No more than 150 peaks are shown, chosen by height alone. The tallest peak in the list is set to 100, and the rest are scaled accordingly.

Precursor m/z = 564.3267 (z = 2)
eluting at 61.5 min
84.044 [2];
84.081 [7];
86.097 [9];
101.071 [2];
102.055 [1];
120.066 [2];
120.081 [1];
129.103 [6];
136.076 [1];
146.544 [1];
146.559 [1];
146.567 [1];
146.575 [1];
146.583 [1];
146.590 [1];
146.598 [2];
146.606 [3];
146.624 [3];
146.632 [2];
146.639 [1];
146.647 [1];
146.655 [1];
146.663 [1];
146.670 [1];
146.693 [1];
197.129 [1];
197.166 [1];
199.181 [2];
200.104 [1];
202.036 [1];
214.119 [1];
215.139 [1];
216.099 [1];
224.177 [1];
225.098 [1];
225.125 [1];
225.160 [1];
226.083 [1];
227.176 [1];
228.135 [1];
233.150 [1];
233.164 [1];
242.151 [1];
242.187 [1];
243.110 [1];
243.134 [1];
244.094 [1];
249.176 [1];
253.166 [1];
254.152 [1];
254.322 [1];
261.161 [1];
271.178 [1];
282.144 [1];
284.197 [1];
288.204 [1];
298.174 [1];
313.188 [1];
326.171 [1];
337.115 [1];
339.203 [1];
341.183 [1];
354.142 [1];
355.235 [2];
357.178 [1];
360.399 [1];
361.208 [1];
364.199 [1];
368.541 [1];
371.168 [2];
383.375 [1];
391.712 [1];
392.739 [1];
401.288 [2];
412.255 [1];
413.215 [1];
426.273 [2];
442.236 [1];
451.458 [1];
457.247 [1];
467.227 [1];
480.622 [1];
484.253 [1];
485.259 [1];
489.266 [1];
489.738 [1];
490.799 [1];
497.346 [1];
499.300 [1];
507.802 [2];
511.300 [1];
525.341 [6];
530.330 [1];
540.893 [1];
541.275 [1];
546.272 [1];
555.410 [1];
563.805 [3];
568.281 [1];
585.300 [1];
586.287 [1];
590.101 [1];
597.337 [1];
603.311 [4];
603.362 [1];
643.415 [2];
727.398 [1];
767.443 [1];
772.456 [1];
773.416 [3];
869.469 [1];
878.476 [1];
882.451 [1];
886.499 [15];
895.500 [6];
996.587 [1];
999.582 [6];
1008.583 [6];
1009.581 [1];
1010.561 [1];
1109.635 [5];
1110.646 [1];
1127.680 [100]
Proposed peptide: LLQAVNQQLT (99%)
PTMs: none; Chemical formula: C49H86N14O16; Error: +3.7 ppm; Matched intensity: 22%; Cleavages seen: 8 of 9; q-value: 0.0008; From protein: Kinectin (KTN1, Q86UP2); Protein positions: 1338-1347; Taxon: Homo sapiens; Measured neutral mass: 1126.639 Da; Order not fixed by the main ion series: none
Annotated peaks:
84.044  immonium Q-NH3
86.097  immonium L/I
101.071  immonium Q
102.055  y1-H2O
120.066  y1
199.181  a2
215.139  y2-H2O
227.176  b2
233.150  y2
313.188  internal LQA
355.235  b3
361.208  y3
371.168  internal NQQ
412.255  internal LQAV
413.215  internal QAVN
426.273  b4
484.253  internal NQQL
485.259  internal NQQL iso1
489.266  y4
497.346  a5
525.341  b5
585.300  y5-H2O
586.287  y5-NH3
603.311  y5
767.443  b7
773.416  y7
878.476  b8-NH3
895.500  b8
1008.583  b9
1009.581  b9 iso1
Probable co-eluting peptide: KINELELRL, charge 2, m/z 564.34; its peaks: b2 242.187, y2 288.204, y3 401.288, y4 530.330, y5 643.415, b6 727.398, y6 772.456, y7 886.499, b8 996.587, y8 999.582

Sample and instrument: This one is from Homo sapiens. Sample details: run type: fraction series; strain: SK-N-MC expressing HLA-A*02:01; material: cells; health: Ewing sarcoma; treatment: untreated; extract: HLA class I peptides (bb7.2 immunoprecipitation); fraction: 6. Protease treatment was omitted before the peptides were measured. Instrument of acquisition: Orbitrap Fusion.